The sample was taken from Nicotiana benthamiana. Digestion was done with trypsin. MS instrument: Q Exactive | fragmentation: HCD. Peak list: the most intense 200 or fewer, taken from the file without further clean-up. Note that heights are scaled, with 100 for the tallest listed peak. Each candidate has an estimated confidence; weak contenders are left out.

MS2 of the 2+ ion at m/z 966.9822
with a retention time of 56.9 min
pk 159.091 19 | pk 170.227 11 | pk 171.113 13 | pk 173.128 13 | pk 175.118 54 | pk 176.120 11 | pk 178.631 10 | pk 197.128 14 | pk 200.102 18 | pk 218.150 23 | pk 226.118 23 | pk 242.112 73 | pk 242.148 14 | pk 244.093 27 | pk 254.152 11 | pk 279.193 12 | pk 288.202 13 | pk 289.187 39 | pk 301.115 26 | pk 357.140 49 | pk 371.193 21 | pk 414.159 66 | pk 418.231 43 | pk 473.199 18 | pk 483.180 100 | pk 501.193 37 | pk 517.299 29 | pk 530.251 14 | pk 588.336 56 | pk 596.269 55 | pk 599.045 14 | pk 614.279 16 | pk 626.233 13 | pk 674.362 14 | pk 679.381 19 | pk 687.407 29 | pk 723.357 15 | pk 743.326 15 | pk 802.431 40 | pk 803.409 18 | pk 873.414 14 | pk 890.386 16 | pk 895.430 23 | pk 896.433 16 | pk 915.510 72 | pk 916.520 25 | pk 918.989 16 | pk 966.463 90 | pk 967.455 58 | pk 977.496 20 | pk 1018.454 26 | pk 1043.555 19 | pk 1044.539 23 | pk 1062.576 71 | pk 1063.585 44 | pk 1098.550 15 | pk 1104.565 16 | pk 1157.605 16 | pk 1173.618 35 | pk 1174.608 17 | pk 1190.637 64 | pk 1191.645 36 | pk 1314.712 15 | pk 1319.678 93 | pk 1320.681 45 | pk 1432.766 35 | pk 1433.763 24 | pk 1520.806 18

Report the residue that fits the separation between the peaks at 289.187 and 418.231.
The peaks are 129.044 apart, matching glutamate (E) with residue mass 129.043.

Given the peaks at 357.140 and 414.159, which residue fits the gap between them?
The match is glycine (G): gap 57.019, residue mass 57.021.

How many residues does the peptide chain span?
Residues: 18.

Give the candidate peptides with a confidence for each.
  (ac)-AQDGSLEQFLDVAVEAAK, 99%

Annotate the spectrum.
[(171.113, "internal-VA"), (218.150, "y(2)"), (242.112, "b(2)"), (244.093, "internal-QD"), (289.187, "y(3)"), (301.115, "internal-QDG"), (357.140, "b(3)"), (371.193, "internal-LEQ"), (414.159, "b(4)"), (418.231, "y(4)"), (473.199, "a(5)"), (483.180, "b(5)-H2O"), (501.193, "b(5)"), (517.299, "y(5)"), (588.336, "y(6)"), (596.269, "b(6)-H2O"), (614.279, "b(6)"), (687.407, "y(7)"), (743.326, "b(7)"), (802.431, "y(8)"), (915.510, "y(9)"), (916.520, "y(9) M+1"), (1018.454, "b(9)"), (1062.576, "y(10)"), (1063.585, "y(10) M+1"), (1173.618, "y(11)-NH3"), (1190.637, "y(11)"), (1191.645, "y(11) M+1"), (1319.678, "y(12)"), (1320.681, "y(12) M+1"), (1432.766, "y(13)"), (1433.763, "y(13) M+1")]